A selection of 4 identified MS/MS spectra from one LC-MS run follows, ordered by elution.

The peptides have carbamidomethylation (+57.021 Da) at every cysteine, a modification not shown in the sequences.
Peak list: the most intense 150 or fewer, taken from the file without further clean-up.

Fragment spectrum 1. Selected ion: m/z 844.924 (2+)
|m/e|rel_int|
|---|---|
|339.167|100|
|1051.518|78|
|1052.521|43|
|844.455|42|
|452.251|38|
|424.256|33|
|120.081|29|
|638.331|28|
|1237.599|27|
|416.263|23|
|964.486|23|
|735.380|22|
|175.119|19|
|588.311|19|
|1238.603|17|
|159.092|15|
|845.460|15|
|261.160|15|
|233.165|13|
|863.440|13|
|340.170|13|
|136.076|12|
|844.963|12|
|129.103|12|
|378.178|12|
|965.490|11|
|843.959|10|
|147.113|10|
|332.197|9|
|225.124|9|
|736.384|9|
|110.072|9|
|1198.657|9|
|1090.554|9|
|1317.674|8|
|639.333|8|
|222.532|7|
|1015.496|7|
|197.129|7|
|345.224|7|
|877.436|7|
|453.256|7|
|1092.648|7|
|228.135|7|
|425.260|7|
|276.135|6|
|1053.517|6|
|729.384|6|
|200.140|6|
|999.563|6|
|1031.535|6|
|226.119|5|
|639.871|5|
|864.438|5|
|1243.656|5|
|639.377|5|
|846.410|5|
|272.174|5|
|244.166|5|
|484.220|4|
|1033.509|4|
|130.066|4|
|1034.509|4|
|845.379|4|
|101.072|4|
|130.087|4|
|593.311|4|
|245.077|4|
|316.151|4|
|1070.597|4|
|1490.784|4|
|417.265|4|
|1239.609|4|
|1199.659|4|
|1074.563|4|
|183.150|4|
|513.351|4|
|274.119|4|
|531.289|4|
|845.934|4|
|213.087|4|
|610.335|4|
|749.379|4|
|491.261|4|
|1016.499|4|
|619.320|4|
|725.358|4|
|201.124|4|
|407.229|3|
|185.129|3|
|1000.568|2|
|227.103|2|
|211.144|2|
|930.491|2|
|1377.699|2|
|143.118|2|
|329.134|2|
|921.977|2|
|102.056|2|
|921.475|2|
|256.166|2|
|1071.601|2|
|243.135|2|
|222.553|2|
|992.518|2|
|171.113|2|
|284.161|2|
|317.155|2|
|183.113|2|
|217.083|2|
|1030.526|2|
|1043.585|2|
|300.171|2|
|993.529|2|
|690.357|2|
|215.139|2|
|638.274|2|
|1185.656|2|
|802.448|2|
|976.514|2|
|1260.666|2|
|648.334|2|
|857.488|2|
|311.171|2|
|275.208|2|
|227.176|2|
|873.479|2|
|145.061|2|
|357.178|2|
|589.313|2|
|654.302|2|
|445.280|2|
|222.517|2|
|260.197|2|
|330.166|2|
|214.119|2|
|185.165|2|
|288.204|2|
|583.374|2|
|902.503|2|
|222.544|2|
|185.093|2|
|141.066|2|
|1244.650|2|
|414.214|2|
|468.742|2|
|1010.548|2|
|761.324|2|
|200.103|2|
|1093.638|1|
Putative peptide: (-17.03)-QLNLWSTQFGDAGLR
Confidence: very high, 99%
Competing matches: -
Modified residues: cyclisation to pyroglutamate on the N-terminus
Formula: C76H113N21O23
Calculated monoisotopic mass: 1687.8318 Da
Explained intensity: 60%
Protein match: C-Maf-inducing protein (CMIP, Q8IY22)
Species: Homo sapiens
Measured neutral mass: 1687.833 Da
Stretches of unproven order: Q1-L2
Ion assignments: 101.072 (immonium Q), 120.081 (immonium F), 143.118 (int(GL-CO)), 159.092 (immonium W), 171.113 (int(GL)), 175.119 (y1), 197.129 (a2), 200.140 (int(LN-CO)), 225.124 (b2), 228.135 (int(LN)), 272.174 (int(LW-CO)), 274.119 (int(WS)), 276.135 (int(QF)), 288.204 (y2), 300.171 (int(LW)), 311.171 (a3), 339.167 (b3), 340.170 (b3 M+1), 345.224 (y3), 357.178 (int(DAGL)), 414.214 (int(NLW)), 416.263 (y4), 417.265 (y4 M+1), 424.256 (a4), 425.260 (a4 M+1), 452.251 (b4), 453.256 (b4 M+1), 531.289 (y5), 588.311 (y6), 589.313 (y6 M+1), 610.335 (a5), 638.331 (b5), 639.333 (b5 M+1), 725.358 (b6), 735.380 (y7), 736.384 (y7 M+1), 863.440 (y8), 864.438 (y8 M+1), 964.486 (y9), 965.490 (y9 M+1), 1033.509 (y10-H2O), 1034.509 (y10-H2O M+1), 1051.518 (y10), 1052.521 (y10 M+1), 1053.517 (y10 M+2), 1237.599 (y11), 1238.603 (y11 M+1), 1239.609 (y11 M+2)

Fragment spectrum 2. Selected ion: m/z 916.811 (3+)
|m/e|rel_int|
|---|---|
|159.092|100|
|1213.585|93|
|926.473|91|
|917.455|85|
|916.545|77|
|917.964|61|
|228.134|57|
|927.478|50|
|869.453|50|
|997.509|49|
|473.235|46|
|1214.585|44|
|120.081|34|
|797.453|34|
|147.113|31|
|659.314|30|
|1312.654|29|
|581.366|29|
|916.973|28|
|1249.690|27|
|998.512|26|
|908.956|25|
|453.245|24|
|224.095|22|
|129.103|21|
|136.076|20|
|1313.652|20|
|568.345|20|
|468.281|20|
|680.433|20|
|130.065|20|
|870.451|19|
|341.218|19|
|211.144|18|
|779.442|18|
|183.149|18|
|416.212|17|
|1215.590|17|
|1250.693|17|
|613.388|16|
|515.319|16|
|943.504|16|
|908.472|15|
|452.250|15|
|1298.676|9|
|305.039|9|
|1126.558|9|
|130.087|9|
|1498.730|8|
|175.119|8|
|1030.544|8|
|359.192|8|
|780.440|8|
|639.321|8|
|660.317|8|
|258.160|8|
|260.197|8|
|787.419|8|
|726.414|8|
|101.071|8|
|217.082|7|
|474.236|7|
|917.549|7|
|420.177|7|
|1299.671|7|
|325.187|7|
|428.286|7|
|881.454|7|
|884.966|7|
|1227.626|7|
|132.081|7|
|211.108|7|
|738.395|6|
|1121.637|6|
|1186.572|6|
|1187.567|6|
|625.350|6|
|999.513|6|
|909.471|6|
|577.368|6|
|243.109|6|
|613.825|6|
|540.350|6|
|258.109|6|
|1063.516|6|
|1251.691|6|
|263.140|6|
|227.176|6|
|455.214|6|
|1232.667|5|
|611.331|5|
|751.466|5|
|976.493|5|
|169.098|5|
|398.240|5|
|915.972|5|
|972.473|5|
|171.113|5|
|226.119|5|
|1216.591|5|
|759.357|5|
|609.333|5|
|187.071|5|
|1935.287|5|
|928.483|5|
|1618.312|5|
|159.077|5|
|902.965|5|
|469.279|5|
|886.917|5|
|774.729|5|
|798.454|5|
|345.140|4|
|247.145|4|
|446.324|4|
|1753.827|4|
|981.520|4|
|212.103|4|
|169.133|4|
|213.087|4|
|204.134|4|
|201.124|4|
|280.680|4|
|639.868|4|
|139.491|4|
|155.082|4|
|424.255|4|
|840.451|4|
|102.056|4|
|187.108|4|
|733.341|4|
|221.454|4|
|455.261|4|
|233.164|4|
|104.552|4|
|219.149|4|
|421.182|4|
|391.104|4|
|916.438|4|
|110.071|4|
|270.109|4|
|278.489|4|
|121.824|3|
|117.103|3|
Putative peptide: VQLGGLGTAPLNQWVSEAGPLWGGPDK via the M+1 peak
Confidence: high, 90%
Competing matches: -
Modified residues: none
Formula: C125H191N33O37
Calculated monoisotopic mass: 2746.4079 Da
Explained intensity: 58%
Protein match: GRB10-interacting GYF protein 1 (GIGYF1, O75420)
Species: Homo sapiens
Measured neutral mass: 2747.411 Da (M+1 peak)
Stretches of unproven order: V1-Q2, G7-T8, P10-N12, P20-L21, P25-D26
Ion assignments: 101.071 (immonium Q), 102.056 (immonium E), 129.103 (y1-H2O), 130.087 (y1-NH3), 147.113 (y1), 155.082 (int(GP)), 159.077 (int(GT)), 159.092 (immonium W), 169.098 (int(AP)), 171.113 (int(LG)), 183.149 (int(PL-CO)), 187.108 (int(VS)), 211.108 (b2-NH3), 211.144 (int(PL)), 212.103 (int(GGP)), 213.087 (int(PD)), 217.082 (int(SE)), 226.119 (int(AGP)), 228.134 (b2), 243.109 (int(NQ)), 258.109 (int(EAG)), 270.109 (int(GPD)), 325.187 (int(PLN)), 341.218 (b3), 345.140 (int(SEAG)), 359.192 (y3), 398.240 (b4), 416.212 (y4), 453.245 (int(PLNQ)), 455.261 (b5), 473.235 (y5), 474.236 (y5 M+1), 540.350 (a6), 568.345 (b6), 639.321 (int(PLNQW)), 659.314 (y6), 660.317 (y6 M+1), 726.414 (b8), 738.395 (int(PLNQWV)), 779.442 (b9-H2O), 780.440 (b9-H2O M+1), 797.453 (b9), 798.454 (b9 M+1), 869.453 (y8), 870.451 (y8 M+1), 926.473 (y9), 927.478 (y9 M+1), 928.483 (y9 M+2), 997.509 (y10), 998.512 (y10 M+1), 999.513 (y10 M+2), 1121.637 (b12), 1126.558 (y11), 1213.585 (y12), 1214.585 (y12 M+1), 1215.590 (y12 M+2), 1216.591 (y12 M+3), 1232.667 (b13-NH3), 1249.690 (b13), 1250.693 (b13 M+1), 1251.691 (b13 M+2), 1312.654 (y13), 1313.652 (y13 M+1), 1498.730 (y14)

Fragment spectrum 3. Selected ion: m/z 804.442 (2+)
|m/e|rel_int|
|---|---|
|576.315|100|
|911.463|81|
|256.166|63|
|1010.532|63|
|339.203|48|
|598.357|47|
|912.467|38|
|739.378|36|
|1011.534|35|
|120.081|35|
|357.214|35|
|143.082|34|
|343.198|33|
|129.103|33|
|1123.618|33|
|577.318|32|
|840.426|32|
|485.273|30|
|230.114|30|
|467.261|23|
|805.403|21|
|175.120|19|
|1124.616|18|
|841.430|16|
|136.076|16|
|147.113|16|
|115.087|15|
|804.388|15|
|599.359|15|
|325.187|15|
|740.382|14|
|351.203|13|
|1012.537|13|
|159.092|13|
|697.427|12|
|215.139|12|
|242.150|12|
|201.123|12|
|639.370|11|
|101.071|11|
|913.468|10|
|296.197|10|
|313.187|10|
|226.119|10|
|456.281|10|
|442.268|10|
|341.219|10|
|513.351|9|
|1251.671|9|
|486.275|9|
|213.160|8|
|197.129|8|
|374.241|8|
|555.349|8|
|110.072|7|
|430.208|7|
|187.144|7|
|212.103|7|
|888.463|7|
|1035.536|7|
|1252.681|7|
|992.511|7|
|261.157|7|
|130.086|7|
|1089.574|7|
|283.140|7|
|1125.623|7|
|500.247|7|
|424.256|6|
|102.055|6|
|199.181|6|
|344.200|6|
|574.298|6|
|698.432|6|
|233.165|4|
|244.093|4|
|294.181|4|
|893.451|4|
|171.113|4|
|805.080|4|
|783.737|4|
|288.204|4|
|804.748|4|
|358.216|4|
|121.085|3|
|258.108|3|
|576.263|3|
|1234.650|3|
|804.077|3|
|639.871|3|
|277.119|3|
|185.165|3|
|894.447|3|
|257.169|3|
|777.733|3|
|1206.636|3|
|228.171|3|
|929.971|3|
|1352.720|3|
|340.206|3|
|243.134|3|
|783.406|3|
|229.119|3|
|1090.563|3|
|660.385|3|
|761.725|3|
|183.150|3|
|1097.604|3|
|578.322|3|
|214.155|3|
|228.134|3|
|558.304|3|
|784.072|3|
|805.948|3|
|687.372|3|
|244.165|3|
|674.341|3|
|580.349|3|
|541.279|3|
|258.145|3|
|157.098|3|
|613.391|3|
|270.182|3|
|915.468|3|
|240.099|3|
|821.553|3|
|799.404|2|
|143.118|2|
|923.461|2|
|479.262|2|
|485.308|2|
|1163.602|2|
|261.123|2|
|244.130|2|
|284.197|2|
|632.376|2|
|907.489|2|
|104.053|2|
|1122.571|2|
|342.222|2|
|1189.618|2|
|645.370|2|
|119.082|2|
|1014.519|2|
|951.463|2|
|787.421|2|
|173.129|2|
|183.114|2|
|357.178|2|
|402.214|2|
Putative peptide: (+43.01)-VLTQLVATYPQGFK
Confidence: very high, 99%
Competing matches: -
Modified residues: carbamylation on the N-terminus
Formula: C75H118N18O21
Calculated monoisotopic mass: 1606.8719 Da
Explained intensity: 78%
Protein match: Cytochrome P450 4F2 (CYP4F2, P78329)
Species: Homo sapiens
Measured neutral mass: 1606.869 Da
Stretches of unproven order: none
Ion assignments: 101.071 (immonium Q), 115.087 (a1), 120.081 (immonium F), 121.085 (immonium F M+1), 129.103 (y1-H2O), 130.086 (y1-NH3), 136.076 (immonium Y), 143.082 (b1), 143.118 (int(VA-CO)), 147.113 (y1), 171.113 (int(VA)), 185.165 (int(LV-CO)), 187.144 (int(LT-CO)), 197.129 (int(LT-H2O)), 212.103 (int(TQ-H2O)), 213.160 (int(LV)), 214.155 (int(QL-CO)), 215.139 (int(LT)), 226.119 (int(PQ)), 228.171 (a2), 230.114 (int(TQ)), 242.150 (int(QL)), 256.166 (b2), 257.169 (b2 M+1), 261.123 (int(YP)), 283.140 (int(PQG)), 284.197 (int(LVA)), 294.181 (y2), 325.187 (int(LTQ-H2O)), 339.203 (b3-H2O), 340.206 (b3-H2O M+1), 341.219 (int(QLV)), 342.222 (int(QLV) M+1), 343.198 (int(LTQ)), 344.200 (int(LTQ) M+1), 351.203 (y3), 357.214 (b3), 358.216 (b3 M+1), 430.208 (int(PQGF)), 442.268 (int(TQLV)), 456.281 (int(LTQL)), 467.261 (b4-H2O), 479.262 (y4), 485.273 (b4), 486.275 (b4 M+1), 576.315 (y5), 577.318 (y5 M+1), 578.322 (y5 M+2), 580.349 (b5-H2O), 598.357 (b5), 599.359 (b5 M+1), 697.427 (b6), 698.432 (b6 M+1), 739.378 (y6), 740.382 (y6 M+1), 840.426 (y7), 841.430 (y7 M+1), 893.451 (y8-H2O), 894.447 (y8-H2O M+1), 911.463 (y8), 912.467 (y8 M+1), 913.468 (y8 M+2), 1010.532 (y9), 1011.534 (y9 M+1), 1012.537 (y9 M+2), 1123.618 (y10), 1124.616 (y10 M+1), 1125.623 (y10 M+2), 1234.650 (y11-NH3), 1251.671 (y11), 1252.681 (y11 M+1), 1352.720 (y12)

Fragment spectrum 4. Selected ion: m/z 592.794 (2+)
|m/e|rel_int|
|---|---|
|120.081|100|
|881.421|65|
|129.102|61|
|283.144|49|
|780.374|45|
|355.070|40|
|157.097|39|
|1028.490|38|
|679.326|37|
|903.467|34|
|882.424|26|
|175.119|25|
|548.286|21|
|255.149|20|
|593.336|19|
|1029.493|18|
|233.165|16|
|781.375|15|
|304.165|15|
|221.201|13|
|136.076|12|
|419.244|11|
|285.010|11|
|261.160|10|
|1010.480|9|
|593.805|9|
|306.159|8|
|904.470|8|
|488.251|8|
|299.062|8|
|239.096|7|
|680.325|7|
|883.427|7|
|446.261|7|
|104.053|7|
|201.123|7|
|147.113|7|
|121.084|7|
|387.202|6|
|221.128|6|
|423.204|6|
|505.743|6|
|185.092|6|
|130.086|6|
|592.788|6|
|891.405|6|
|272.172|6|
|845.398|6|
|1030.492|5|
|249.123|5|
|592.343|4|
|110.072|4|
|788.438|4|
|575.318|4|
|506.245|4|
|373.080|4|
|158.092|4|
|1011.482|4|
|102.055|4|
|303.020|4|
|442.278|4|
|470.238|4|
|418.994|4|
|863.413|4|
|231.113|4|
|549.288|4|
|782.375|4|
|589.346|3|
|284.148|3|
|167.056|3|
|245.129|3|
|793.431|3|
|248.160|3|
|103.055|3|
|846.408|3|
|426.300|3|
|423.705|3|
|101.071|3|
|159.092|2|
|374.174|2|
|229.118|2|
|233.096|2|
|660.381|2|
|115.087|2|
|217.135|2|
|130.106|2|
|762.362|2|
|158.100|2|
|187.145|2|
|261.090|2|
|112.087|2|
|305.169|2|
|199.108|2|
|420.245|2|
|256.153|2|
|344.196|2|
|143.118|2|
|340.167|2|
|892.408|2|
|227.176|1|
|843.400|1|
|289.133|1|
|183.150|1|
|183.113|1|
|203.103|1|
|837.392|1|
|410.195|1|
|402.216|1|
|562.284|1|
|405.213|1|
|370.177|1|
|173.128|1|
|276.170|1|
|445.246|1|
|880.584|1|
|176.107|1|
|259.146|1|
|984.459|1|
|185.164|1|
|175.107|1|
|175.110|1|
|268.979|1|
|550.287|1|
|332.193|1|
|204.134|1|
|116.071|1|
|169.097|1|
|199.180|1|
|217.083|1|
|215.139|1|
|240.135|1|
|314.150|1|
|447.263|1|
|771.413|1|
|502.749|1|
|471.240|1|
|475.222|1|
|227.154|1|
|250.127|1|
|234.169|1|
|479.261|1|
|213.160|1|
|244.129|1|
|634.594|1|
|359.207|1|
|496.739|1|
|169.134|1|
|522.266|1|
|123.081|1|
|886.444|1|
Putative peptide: (+43.01)-LFTTMELMR
Confidence: very high, 99%
Competing matches: -
Modified residues: carbamylation on the N-terminus
Formula: C51H85N13O15S2
Calculated monoisotopic mass: 1183.5730 Da
Explained intensity: 59%
Protein match: 26S proteasome non-ATPase regulatory subunit 12 (PSMD12, O00232)
Species: Homo sapiens
Measured neutral mass: 1183.573 Da
Stretches of unproven order: none
Ion assignments: 102.055 (immonium E), 104.053 (immonium M), 112.087 (immonium R-NH3), 120.081 (immonium F), 121.084 (immonium F M+1), 129.102 (a1), 130.106 (a1 M+1), 157.097 (b1), 158.092 (y1-NH3), 158.100 (b1 M+1), 175.107 (int(TT-CO)), 175.119 (y1), 185.092 (int(TT-H2O)), 203.103 (int(TT)), 217.135 (int(LM-CO)), 221.128 (int(FT-CO)), 231.113 (int(FT-H2O)), 233.096 (int(TM)), 245.129 (int(LM)), 249.123 (int(FT)), 250.127 (int(FT) M+1), 261.090 (int(ME)), 276.170 (a2), 289.133 (y2-NH3), 304.165 (b2), 305.169 (b2 M+1), 306.159 (y2), 340.167 (y5(2+)), 374.174 (int(MEL)), 387.202 (b3-H2O), 402.216 (y3-NH3), 405.213 (b3), 419.244 (y3), 420.245 (y3 M+1), 475.222 (int(TMEL)), 488.251 (b4-H2O), 505.743 (y8-H2O(2+)), 506.245 (y8-H2O(2+) M+1), 548.286 (y4), 549.288 (y4 M+1), 550.287 (y4 M+2), 679.326 (y5), 680.325 (y5 M+1), 762.362 (y6-H2O), 780.374 (y6), 781.375 (y6 M+1), 782.375 (y6 M+2), 863.413 (y7-H2O), 881.421 (y7), 882.424 (y7 M+1), 883.427 (y7 M+2), 1028.490 (y8), 1029.493 (y8 M+1), 1030.492 (y8 M+2)

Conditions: The sample was obtained from Homo sapiens. Experimental condition: material: bladder tissue; method: LC-MS/MS, Q Exactive HF. The proteins were cleaved with trypsin. The data were collected using HCD fragmentation.